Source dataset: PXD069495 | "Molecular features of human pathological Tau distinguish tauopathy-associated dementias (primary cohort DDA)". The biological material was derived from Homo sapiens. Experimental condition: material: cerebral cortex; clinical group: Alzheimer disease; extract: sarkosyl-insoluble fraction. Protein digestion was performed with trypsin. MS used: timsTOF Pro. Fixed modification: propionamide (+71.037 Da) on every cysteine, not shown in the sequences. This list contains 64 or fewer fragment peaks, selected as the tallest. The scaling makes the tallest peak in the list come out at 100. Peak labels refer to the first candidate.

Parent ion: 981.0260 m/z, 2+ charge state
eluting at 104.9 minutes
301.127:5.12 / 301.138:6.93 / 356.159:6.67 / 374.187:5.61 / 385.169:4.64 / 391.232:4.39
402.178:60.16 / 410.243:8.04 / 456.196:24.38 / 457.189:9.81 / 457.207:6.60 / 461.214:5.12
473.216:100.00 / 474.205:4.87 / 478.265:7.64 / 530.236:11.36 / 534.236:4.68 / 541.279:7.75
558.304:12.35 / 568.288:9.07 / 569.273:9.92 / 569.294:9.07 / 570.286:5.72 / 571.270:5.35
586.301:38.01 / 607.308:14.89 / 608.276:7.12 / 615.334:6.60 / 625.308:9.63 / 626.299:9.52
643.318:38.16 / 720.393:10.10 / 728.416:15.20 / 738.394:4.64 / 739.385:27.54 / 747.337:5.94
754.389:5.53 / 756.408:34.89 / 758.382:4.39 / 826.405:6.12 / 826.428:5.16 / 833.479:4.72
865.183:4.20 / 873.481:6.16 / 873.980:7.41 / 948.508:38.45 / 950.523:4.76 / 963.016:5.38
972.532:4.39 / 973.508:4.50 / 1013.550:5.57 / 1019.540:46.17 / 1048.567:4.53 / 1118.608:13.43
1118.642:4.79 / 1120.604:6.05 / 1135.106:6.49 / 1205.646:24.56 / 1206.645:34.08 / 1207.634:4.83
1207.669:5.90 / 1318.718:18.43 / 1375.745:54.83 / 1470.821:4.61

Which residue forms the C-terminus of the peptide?
Lysine (K).

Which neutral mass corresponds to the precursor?
In daltons, 1960.037, from (m/z − 1.00728) × 2.

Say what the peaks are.
391.232  y(3)
478.265  y(4)
607.308  y(5)
720.393  y(6)
833.479  y(7)
948.508  y(8)
1019.540  y(9)
1118.608  y(10)
1205.646  y(11)
1318.718  y(12)
1375.745  y(13)
873.481  y(16)^2+
402.178  b(3)
473.216  b(4)
586.301  b(5)
643.318  b(6)
756.408  b(7)
1013.550  b(10)
1470.821  y(14)-H2O
456.196  b(4)-NH3
568.288  b(5)-H2O
569.273  b(5)-NH3
625.308  b(6)-H2O
626.299  b(6)-NH3
738.394  b(7)-H2O
739.385  b(7)-NH3
826.405  b(8)-NH3
374.187  a(3)
558.304  a(5)
301.127  int(NW)
873.980  y(16)^2+ iso1
1206.645  y(11) iso1

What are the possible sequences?
TNWAIGLSVADLIESMLK (99%)